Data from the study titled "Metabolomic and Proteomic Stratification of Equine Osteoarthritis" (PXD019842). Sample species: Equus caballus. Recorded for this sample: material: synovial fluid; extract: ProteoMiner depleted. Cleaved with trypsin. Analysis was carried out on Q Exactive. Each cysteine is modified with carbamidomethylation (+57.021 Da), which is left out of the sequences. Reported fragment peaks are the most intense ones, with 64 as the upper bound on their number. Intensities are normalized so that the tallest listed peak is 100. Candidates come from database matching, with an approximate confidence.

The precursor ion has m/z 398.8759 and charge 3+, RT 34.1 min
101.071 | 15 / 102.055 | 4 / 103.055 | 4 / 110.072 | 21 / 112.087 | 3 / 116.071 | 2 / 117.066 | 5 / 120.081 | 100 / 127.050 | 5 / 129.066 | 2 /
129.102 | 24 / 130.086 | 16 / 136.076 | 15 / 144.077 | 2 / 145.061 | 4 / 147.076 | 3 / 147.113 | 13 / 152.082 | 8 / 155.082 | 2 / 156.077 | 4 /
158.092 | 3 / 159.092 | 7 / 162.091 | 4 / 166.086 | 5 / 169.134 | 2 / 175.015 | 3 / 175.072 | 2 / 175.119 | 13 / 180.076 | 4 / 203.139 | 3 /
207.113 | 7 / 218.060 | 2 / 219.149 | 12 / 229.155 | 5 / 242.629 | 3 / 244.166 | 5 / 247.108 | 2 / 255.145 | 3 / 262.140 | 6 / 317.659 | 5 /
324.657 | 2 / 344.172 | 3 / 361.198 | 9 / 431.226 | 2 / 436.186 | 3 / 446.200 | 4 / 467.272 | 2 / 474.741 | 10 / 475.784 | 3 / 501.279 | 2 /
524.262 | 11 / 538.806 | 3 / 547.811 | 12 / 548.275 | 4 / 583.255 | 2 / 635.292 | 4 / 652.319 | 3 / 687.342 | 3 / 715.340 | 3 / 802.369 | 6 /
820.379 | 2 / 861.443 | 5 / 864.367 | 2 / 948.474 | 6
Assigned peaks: 147.11 = y(1) +K, 262.14 = y(2) +D, 861.44 = y(7), 431.23 = y(7)++, 948.47 = y(8) +S, 474.74 = y(8)++, 548.28 = y(9)++ +F, 129.10 = y(1)-H2O, 130.09 = y(1)-NH3, 219.15 = a(2), 446.20 = internal SSDR, 101.07 = imm Q, 112.09 = imm R-NH3, 120.08 = imm F
Ranking:
- VFSSDRLQDK | 0.99
Monoisotopic mass: 1193.6041 Da | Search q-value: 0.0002 | From protein: C-type mannose receptor 2 (MRC2, F6SEM5) | Residues: 654-663 | Precursor neutral mass: 1193.606 Da